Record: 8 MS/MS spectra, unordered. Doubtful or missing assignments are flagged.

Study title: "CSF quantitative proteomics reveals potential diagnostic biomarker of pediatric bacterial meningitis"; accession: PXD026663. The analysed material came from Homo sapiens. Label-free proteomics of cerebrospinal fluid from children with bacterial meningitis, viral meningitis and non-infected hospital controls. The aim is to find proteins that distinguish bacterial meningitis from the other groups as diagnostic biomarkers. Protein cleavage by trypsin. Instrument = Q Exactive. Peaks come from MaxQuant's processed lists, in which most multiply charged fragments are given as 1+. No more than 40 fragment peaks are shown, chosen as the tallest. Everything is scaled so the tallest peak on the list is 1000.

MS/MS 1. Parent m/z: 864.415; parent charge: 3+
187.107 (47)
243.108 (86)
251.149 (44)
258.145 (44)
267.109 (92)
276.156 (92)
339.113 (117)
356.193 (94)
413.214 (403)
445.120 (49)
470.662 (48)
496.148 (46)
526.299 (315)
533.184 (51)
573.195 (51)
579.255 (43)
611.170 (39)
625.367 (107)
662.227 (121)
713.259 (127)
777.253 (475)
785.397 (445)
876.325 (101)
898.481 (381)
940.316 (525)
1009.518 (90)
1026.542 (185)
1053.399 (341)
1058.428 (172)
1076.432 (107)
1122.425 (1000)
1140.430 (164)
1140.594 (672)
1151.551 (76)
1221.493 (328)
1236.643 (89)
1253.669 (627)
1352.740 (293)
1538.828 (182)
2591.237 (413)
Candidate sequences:
#1 (+57.02)-M(+15.99)PC(+57.02)AEDYLSVVLNQLC(+57.02)VLHEK 45%
#2 (+57.02)-MP(+15.99)C(+57.02)AEDYLSVVLNQLC(+57.02)VLHEK 20%
Positional isomers that this scan does not fully resolve.
Fragment assignments under the best match: b(9)-18 1122.425 | y(10) 1253.669 | b(7) 940.316 | b(6) 777.253 | y(6) 785.397 | precursor 2591.237 | y(3) 413.214 | y(7) 898.481 | b(8) 1053.399 | b(10)-18 1221.493 | y(4) 526.299 | y(11) 1352.740 | y(8) 1026.542 | y(13) 1538.828 | b(9) 1140.430 | b(6)-64 713.259 | b(5) 662.227 | y(5) 625.367 | b(9)-64 1076.432 | b(7)-64 876.325 | internal LNQ 356.193 | internal HE 267.109 | y(2) 276.156 | y(8)-17 1009.518 | y(10)-17 1236.643 | internal NQ 243.108 | internal PC(+57.02)AED 573.195 | b(4) 533.184 | internal SV 187.107 | y(2)-18 258.145 | internal LH 251.149

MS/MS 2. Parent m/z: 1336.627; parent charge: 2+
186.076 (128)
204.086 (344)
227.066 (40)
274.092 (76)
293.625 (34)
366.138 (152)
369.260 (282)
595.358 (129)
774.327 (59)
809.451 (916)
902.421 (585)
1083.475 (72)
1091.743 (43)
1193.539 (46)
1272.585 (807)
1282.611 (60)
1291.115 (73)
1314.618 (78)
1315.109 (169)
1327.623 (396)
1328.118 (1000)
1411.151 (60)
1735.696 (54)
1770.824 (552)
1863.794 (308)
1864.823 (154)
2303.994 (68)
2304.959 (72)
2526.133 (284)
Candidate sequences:
#1 LVRPEVDVMC(+57.02)TAFHDNEETFLK, carrying a sodium ion in place of a proton (+21.982 Da) at an undetermined site 40%
Fragment assignments: precursor-17^2 1328.118 | b(7) 809.451 | y(7) 902.421 | b(15) 1770.824 | precursor-18^2 1327.623 | y(15) 1863.794 | b(21) 2526.133 | b(3) 369.260 | b(5) 595.358 | y(19) 2303.994

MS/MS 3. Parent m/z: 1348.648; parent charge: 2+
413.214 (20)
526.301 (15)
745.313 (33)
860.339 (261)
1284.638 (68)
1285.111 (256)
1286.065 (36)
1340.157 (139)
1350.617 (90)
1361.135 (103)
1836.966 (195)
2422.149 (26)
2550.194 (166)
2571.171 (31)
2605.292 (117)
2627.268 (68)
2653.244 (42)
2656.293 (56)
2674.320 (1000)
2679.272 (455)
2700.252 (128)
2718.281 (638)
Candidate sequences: not identified

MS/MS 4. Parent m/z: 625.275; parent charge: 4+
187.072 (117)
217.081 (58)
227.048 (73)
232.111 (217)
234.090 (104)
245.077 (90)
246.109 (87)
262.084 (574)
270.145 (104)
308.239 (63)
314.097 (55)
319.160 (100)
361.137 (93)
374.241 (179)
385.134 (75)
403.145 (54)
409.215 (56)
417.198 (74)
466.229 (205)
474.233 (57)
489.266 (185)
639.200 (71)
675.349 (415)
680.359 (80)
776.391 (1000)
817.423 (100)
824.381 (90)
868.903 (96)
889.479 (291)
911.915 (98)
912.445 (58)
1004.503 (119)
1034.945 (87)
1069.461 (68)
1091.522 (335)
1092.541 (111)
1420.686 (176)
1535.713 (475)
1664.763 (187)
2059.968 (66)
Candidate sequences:
#1 TC(+57.02)VADESAEN(+0.98)C(+57.02)DKSLHTLFGDK 85%
Intensity explained: 36%
Backbone bonds with an ion: 10 of 21
Fragment assignments: b(2) 262.084 | y(13) 1535.713 | y(4) 466.229 | y(14) 1664.763 | y(12) 1420.686 | a(2) 234.090 | y(3) 319.160 | y(7) 817.423 | y(16)^2 911.915 | y(6) 680.359 | y(19)^2 1069.461 | y(12)^3 474.233 | y(7)^2 409.215 | internal ADES 403.145

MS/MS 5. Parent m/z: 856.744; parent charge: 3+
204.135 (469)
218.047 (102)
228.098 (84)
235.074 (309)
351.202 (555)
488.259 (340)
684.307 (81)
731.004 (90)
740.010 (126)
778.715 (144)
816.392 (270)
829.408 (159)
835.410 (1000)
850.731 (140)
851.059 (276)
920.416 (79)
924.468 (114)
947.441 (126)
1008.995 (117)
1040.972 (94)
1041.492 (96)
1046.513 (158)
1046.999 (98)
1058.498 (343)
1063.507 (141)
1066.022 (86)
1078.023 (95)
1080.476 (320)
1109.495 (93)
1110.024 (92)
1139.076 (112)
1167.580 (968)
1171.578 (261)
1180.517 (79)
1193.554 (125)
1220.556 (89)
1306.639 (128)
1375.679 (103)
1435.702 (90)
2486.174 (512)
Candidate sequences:
#1 SM(+15.99)GGKEDLIWELLNQAQEHFGK plus a sodium ion in place of a proton (+21.982 Da), site not determined 90%
Fragment assignments: precursor-64^3 835.410 | y(20)^2 1167.580 | y(3) 351.202 | y(2) 204.135 | y(4) 488.259 | y(9) 1080.476 | b(2) 235.074 | precursor-17^3 851.059 | y(17)^2 1046.513 | y(20)^3 778.715 | precursor-18^3 850.731 | y(11) 1306.639 | b(9) 947.441 | y(10) 1193.554 | y(15)^2 924.468 | y(19)^2 1139.076 | b(12) 1375.679 | b(18)^2 1040.972 | b(19)^2 1109.495 | y(12) 1435.702 | b(3)-64 228.098

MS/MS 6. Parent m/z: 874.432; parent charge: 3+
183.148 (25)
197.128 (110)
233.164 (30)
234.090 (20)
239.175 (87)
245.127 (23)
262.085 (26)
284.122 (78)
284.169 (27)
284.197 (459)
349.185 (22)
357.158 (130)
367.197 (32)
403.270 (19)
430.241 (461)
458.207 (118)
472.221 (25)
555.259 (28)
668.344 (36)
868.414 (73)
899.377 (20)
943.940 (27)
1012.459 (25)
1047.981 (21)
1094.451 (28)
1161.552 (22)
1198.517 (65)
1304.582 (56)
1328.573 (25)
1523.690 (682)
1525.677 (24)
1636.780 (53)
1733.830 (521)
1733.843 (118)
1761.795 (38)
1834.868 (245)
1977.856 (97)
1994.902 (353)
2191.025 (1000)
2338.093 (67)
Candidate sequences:
#1 GLLFPVC(+57.02)TPLPVEGELC(+57.02)H(+57.02)DPASR 60%
#2 GLLFPVC(+57.02)TPLPVEGELC(+57.02)HD(+57.02)PASR 15%
Positional isomers that this scan does not fully resolve.
Fragment assignments under the best match: y(19) 2191.025 | y(13) 1523.690 | y(15) 1733.830 | y(4) 430.241 | b(3) 284.197 | y(17) 1994.902 | y(16) 1834.868 | internal PVC(+57.02) 357.158 | internal PVC(+57.02)T 458.207 | internal PV 197.128 | internal DPA 284.122 | y(20) 2338.093 | y(10) 1198.517 | y(14) 1636.780 | internal PVC(+57.02)TPL 668.344 | internal PVC(+57.02)TP 555.259 | internal C(+57.02)T 262.085 | internal C(+57.02)TPL 472.221 | y(8) 1012.459 | y(2)-17 245.127 | y(7) 899.377 | internal C(+57.02)T-28 234.090

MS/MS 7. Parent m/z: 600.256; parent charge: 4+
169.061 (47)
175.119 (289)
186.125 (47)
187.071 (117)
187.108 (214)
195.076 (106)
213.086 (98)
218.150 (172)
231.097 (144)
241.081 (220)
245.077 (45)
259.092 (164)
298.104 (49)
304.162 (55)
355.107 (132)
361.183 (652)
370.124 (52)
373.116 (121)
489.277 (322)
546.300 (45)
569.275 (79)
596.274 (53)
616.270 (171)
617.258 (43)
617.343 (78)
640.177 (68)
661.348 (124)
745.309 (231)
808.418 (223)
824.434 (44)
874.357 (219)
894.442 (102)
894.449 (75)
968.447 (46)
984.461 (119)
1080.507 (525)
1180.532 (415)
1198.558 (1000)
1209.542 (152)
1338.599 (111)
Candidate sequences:
#1 SQREDEEE(+57.02)EEGENYQKGER 50%
#2 SQREDEEEE(+57.02)EGENYQKGER 15%
Positional isomers that this scan does not fully resolve.
Fragment assignments under the best match: y(3) 361.183 | y(9) 1080.507 | y(4) 489.277 | y(1) 175.119 | b(6) 745.309 | internal EE-18 241.081 | b(7) 874.357 | b(5) 616.270 | internal EE 259.092 | y(10) 1209.542 | internal EE-28 231.097 | internal EG 187.071 | y(11) 1338.599 | y(7) 894.442 | y(5) 617.343 | y(2) 304.162 | y(10)-18^2 596.274 | internal EG-18 169.061 | internal KG 186.125 | internal ED 245.077

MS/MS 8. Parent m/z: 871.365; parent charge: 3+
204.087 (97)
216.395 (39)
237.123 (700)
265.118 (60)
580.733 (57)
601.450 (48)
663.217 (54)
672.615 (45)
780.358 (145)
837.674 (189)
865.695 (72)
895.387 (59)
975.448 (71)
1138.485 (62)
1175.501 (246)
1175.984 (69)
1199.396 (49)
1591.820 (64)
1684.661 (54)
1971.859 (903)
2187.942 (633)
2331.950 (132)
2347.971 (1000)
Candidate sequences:
#1 TYC(+57.02)SEPEKVDKDNEDFQESNR and a sodium ion in place of a proton (+21.982 Da), position not fixed by the fragments 40%
Fragment assignments: y(19) 2347.971 | a(2) 237.123 | y(18) 2187.942 | y(6) 780.358 | precursor-17^3 865.695 | y(16)^2 975.448 | y(9) 1138.485 | b(2) 265.118 | y(7) 895.387 | b(5) 663.217